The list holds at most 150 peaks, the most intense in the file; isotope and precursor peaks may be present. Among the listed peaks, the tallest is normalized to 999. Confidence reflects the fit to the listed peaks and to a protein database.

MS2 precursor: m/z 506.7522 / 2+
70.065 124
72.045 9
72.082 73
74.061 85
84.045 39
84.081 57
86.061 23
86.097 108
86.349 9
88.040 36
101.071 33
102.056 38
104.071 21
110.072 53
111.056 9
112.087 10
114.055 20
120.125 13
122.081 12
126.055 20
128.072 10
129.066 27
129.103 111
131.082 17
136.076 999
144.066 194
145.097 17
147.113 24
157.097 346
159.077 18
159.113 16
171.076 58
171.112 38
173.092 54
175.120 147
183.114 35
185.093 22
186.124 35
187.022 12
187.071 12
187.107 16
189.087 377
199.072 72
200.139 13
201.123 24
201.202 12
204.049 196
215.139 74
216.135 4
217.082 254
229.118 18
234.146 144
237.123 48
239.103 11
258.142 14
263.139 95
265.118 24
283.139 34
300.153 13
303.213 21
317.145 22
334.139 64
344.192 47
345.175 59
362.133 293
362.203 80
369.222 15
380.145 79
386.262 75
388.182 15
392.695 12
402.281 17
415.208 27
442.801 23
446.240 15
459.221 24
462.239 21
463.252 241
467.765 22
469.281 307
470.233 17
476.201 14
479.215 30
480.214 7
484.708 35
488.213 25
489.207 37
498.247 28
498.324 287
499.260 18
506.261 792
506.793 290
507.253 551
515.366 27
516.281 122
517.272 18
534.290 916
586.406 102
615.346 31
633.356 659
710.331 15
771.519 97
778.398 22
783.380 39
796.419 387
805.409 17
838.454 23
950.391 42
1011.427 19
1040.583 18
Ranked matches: {"DTYVATQSK": "near certain"}
Mods: none | Chemical formula: C43H69N11O17 | Theoretical neutral mass: 1011.4873 Da | Explained intensity: 53% | Protein: Lysosomal-trafficking regulator (LYST, Q99698) | Position in protein: 2137-2145 | Order taken from the database: D1-T2
Ion assignments: 136.076 immonium Y | 534.290 y5 | 633.356 y6 | 796.419 y7 | 189.087 a2 | 362.133 b3-H2O | 217.082 b2 | 463.252 y4 | 234.146 y2 | 516.281 y5-H2O | 129.103 y1-H2O | 263.139 YV internal | 74.061 immonium T | 362.203 y3 | 380.145 b3 | 72.082 immonium V | 199.072 b2-H2O | 345.175 y3-NH3 | 84.081 immonium K-NH3 | 173.092 AT internal | 237.123 TY-CO internal | 344.192 y3-H2O | 84.045 immonium Q-NH3 | 171.112 VA internal | 88.040 a1 | 101.071 immonium Q | 615.346 y6-H2O | 479.215 b4 | 265.118 TY internal | 147.113 y1 | 317.145 TQS internal | 145.097 AT-CO internal | 388.182 ATQS internal | 216.135 y2-H2O

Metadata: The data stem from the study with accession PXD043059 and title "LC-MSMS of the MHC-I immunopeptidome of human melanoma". The analysed material came from Homo sapiens. Sample details: extract: MHC class I immunoprecipitated peptides. Take into account that no protease digestion was applied to these peptides. Tandem mass spectra were obtained on orbitrap.